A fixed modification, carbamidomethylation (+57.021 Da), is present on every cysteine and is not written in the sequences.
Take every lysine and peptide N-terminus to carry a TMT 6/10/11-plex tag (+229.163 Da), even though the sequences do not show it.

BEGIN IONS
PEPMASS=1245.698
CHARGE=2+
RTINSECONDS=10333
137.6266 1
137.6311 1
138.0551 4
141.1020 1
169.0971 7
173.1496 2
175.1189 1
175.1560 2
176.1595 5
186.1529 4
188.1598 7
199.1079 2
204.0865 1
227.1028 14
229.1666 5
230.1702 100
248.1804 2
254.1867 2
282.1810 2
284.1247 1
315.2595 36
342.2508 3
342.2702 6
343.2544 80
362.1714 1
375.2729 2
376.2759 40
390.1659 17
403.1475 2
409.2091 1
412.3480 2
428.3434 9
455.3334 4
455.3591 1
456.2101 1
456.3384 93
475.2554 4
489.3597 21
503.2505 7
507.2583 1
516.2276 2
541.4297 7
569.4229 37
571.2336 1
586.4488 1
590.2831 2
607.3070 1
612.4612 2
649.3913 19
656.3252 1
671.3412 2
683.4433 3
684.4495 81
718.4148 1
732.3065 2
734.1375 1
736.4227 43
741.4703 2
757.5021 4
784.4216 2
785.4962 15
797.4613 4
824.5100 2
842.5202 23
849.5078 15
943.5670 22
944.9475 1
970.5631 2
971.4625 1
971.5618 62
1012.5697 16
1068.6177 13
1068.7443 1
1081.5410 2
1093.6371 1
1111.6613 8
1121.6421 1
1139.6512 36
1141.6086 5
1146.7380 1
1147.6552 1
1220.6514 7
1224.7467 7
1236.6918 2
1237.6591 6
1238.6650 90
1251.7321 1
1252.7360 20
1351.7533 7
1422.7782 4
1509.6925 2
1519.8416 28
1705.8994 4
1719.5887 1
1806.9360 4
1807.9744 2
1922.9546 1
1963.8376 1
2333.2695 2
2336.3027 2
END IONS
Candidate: ILIDTGEPAIPEYISCLK [99%]
Mods: only the fixed ones
Elemental formula: C108[13C]8H190N22[15N]2O33S
Calculated monoisotopic mass: 2489.3857 Da
Share of listed intensity explained: 89%
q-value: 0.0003
Organism: Homo sapiens
Residues the ladder does not order: none
Fragment assignments: {"cleaved tag": 230.1702, "b2": 456.3384, "y8": 1238.6650, "b4": 684.4495, "b1": 343.2544, "b7": 971.5618, "y4": 736.4227, "y1": 376.2759, "b3": 569.4229, "b9": 1139.6512, "a1": 315.2595, "y11": 1519.8416, "b6": 842.5202, "a7": 943.5670, "y2": 489.3597, "b10": 1252.7360, "y3": 649.3913, "int PEY": 390.1659, "y6": 1012.5697, "b5": 785.4962, "y5": 849.5078, "int EP": 227.1028, "b8": 1068.6177, "a2": 428.3434, "a9": 1111.6613, "y9": 1351.7533, "int PA": 169.0971, "int IPEY": 503.2505, "y8-H2O": 1220.6514, "a3": 541.4297, "a10": 1224.7467, "y7": 1141.6086, "y13": 1705.8994, "y14": 1806.9360, "a5": 757.5021, "y10": 1422.7782, "int PAI": 282.1810, "int PEYIS": 590.2831, "b6-H2O": 824.5100, "prec-H2O²⁺": 1236.6918, "int PAIPEY": 671.3412, "int DTGE": 403.1475, "int EP-CO": 199.1079, "int PA-CO": 141.1020, "b9-H2O": 1121.6421, "int GEP": 284.1247, "y4-H2O": 718.4148}

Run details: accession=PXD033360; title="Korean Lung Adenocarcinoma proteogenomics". Organism of origin: Homo sapiens. Cryo-pulverized tissue lysed in 8 M urea, reduced, alkylated, LysC/trypsin digested, TMT 10-plex labelled, high-pH reversed-phase fractionated (24 fractions), nanoLC C18 50 cm, 180 min gradient, Q Exactive DDA HCD. Sample conditions: material: lung tissue; clinical group: never-smoker lung adenocarcinoma without EGFR or ALK alteration; extract: tryptic peptides, high-pH reversed-phase fraction, global proteome; fraction: 6. Protein cleavage by trypsin. Spectra from Q Exactive, fragmentation method HCD.